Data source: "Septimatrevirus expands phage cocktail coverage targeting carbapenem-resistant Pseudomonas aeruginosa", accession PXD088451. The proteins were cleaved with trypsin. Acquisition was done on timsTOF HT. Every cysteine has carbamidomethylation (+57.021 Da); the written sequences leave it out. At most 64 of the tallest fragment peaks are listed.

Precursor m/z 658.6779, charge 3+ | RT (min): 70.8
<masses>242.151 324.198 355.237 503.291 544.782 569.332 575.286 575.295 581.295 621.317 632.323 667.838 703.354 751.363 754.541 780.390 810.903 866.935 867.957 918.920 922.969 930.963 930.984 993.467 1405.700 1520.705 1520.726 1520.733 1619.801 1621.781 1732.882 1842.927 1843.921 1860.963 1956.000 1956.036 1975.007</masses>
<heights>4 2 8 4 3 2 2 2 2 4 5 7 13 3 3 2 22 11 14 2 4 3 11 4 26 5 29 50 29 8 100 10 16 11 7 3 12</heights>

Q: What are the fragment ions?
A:
503.29: y5
993.47: y9
575.30: y10++
632.32: y11++
667.84: y12++
1405.70: y13
703.35: y13++
1520.73: y14
1619.80: y15
1732.88: y16
866.94: y16++
1860.96: y17
930.96: y17++
242.15: b2
355.24: b3
569.33: b5
1842.93: y17-H2O
1843.92: y17-NH3

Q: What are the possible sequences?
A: IQIVDAANRPMFDLGSAR
Probability: 0.99